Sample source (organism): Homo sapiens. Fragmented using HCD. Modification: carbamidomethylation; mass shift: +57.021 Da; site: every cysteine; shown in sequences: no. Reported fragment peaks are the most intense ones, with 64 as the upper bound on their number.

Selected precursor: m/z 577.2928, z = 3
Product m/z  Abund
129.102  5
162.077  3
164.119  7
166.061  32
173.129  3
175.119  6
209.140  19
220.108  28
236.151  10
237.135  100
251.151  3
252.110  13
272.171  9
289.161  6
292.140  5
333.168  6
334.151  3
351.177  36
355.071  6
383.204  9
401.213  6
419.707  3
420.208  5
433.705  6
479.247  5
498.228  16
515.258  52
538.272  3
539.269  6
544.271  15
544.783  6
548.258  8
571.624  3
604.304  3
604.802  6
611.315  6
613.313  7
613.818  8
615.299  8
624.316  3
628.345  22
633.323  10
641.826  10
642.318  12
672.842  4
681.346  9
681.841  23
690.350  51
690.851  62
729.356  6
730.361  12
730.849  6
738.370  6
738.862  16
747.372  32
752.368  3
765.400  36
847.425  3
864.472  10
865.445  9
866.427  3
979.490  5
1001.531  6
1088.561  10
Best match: VHNPGHSHVHLPERN 99%
Modified residues: none
Theoretical neutral mass: 1728.8557 Da
Protein match: Zinc transporter ZIP10 (SLC39A10, Q9ULF5)
Position in protein: 272-286
Observed mass: 1728.857 Da
Peaks accounted for: 289.161 y2; 515.258 y4; 628.345 y5; 765.400 y6; 383.204 y6++; 864.472 y7; 1001.531 y8; 1088.561 y9; 544.783 y9++; 613.313 y10++; 641.826 y11++; 690.350 y12++; 747.372 y13++; 544.271 y14+++; 237.135 b2; 351.177 b3; 433.705 b8++; 498.228 y4-NH3; 611.315 y5-NH3; 604.304 y10-H2O++; 604.802 y10-NH3++; 681.346 y12-H2O++; 681.841 y12-NH3++; 738.370 y13-H2O++; 738.862 y13-NH3++; 333.168 b3-H2O; 334.151 b3-NH3; 209.140 a2; 251.151 internal HL; 252.110 internal HN; 292.140 internal PGH; 615.299 internal PGHSHV; 613.818 y10++ isotope; 690.851 y12++ isotope